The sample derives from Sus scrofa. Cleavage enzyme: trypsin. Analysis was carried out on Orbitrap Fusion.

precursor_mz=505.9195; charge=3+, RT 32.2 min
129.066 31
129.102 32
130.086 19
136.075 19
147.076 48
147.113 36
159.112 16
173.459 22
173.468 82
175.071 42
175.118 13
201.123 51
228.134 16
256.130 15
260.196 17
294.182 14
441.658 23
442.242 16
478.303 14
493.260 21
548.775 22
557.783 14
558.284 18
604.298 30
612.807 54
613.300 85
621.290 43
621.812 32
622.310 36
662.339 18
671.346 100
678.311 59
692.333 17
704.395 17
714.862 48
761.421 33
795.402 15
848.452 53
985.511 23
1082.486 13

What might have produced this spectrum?
SSVQEHSGPEFALK - 99%

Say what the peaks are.
147.113: y1, 260.196: y2, 478.303: y4, 704.395: y6, 761.421: y7, 848.452: y8, 985.511: y9, 493.260: y9 2+, 557.783: y10 2+, 621.812: y11 2+, 671.346: y12 2+, 714.862: y13 2+, 175.071: b2, 129.102: y1-H2O, 130.086: y1-NH3, 548.775: y10-H2O 2+, 612.807: y11-H2O 2+, 613.300: y11-NH3 2+, 662.339: y12-H2O 2+, 256.130: b3-H2O, 147.076: a2, 228.134: int(VQ), 558.284: y10 2+ isotope, 622.310: y11 2+ isotope

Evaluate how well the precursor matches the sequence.
Computed m/z 505.9195, giving +0.1 ppm error.

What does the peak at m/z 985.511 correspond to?
m/z 985.511, ion y9, the last 9 residues (HSGPEFALK), charge 1+.

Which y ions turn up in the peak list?
y1, y2, y4, y6, y7, y8, y9, y10, y11, y12 and y13.